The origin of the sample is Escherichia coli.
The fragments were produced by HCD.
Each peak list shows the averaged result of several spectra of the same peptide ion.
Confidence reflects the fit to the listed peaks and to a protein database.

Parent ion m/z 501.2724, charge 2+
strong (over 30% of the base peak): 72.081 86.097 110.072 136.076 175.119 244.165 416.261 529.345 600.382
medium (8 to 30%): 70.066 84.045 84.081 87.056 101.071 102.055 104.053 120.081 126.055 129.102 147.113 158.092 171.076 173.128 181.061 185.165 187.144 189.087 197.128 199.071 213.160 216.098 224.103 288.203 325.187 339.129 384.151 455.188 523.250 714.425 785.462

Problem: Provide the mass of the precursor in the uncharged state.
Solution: 1000.530 Da; that is (m/z − 1.00728) times 2.

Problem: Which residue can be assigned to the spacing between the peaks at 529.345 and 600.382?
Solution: Delta = 71.037; match: alanine (A) (residue mass 71.037).

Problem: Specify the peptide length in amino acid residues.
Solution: Residue count: 9.

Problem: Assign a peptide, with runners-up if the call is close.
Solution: ESANAIQLR, probability 0.99

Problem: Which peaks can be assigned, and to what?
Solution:
86.097,imm(L/I)
416.261,y3
175.119,y1
529.345,y4
600.382,y5
102.055,a1
288.203,y2
199.071,b2-H2O
455.188,b5-H2O
84.045,imm(E-H2O)
714.425,y6
158.092,y1-NH3
189.087,a2
384.151,b4-H2O
785.462,y7
87.056,imm(N)
101.071,imm(Q)